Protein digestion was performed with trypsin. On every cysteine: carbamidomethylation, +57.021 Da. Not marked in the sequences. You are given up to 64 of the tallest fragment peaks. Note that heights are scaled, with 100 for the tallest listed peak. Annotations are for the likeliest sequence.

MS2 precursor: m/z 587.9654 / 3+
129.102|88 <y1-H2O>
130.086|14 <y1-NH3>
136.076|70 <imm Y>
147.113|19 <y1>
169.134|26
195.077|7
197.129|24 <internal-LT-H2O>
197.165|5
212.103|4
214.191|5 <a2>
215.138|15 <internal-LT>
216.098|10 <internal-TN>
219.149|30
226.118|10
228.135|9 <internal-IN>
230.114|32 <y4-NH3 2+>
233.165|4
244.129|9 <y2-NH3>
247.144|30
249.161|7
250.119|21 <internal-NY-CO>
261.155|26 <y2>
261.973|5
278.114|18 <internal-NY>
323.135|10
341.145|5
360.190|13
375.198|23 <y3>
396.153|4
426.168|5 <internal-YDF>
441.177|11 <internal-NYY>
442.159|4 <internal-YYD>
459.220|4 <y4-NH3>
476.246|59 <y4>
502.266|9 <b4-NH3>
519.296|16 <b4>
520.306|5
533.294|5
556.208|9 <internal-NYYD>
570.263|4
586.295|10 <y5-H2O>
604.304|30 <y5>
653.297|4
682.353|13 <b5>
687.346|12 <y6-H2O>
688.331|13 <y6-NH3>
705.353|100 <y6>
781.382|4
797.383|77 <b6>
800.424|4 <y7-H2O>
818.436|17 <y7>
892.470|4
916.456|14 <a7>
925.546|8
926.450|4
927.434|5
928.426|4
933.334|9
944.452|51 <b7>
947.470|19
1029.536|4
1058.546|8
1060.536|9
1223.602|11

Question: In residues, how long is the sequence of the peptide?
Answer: 14 residues long.

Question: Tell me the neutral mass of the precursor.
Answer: 1760.874 Da = 3 × (m/z − 1.00728).

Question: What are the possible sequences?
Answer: KINYYDFLTQTNNK - 99%

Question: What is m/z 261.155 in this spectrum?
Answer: At m/z 261.155: y2, corresponding to the last 2 residues (NK), charge 1+.

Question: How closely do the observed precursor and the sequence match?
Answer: Error in ppm: +0.6 (calculated m/z 587.9651).